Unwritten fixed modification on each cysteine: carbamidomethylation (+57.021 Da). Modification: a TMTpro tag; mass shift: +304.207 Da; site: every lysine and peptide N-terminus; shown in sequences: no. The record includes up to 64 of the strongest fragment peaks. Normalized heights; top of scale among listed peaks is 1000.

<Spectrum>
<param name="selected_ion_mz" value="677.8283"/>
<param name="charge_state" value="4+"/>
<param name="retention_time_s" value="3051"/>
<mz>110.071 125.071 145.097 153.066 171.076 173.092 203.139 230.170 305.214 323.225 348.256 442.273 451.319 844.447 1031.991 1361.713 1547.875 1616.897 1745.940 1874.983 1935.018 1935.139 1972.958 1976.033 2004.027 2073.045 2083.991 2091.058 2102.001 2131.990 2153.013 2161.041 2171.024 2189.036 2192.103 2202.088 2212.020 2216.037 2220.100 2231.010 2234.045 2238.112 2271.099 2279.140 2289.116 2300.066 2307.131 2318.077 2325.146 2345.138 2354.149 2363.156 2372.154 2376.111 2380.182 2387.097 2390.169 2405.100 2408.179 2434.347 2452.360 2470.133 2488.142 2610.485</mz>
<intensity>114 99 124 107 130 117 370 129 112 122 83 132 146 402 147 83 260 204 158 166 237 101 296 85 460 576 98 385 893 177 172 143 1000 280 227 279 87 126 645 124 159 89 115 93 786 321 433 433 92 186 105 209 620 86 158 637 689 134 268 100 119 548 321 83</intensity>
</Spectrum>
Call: HSVTDKRDS[Phospho]EEESESTAL
Match confidence: 0.65
Runners-up: HSVTDKRDSEEES[Phospho]ESTAL 0.20; HSVTDKRDSEEESES[Phospho]TAL 0.05
Too few site-determining ions to place the modification firmly.
Neutral mass: 2707.284 Da
Identified fragments (top candidate): 110.07 = imm. H, 145.10 = int(TA-CO), 173.09 = int(TA), 203.14 = y2, 305.21 = cleaved tag, 442.27 = b1, 844.45 = b5, 1547.88 = b8, 1616.90 = b9-H3PO4, 1745.94 = b10-H3PO4, 1874.98 = b11-H3PO4, 1972.96 = b11, 2004.03 = b12-H3PO4, 2083.99 = b12-H2O, 2091.06 = b13-H3PO4, 2102.00 = b12, 2161.04 = a13, 2171.02 = b13-H2O, 2189.04 = b13, 2220.10 = b14-H3PO4, 2300.07 = b14-H2O, 2307.13 = b15-H3PO4, 2318.08 = b14, 2387.10 = b15-H2O, 2405.10 = b15, 2408.18 = b16-H3PO4, 2488.14 = b16-H2O

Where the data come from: The sample under study is from Rattus norvegicus. Recorded for this sample: material: hippocampus; time: aged (70 weeks old at start); extract: phosphopeptide enrichment; tmt mix: ethanol gavage and water gavage rats; fraction: 4. The proteins had been digested by trypsin. Recorded on Q Exactive HF.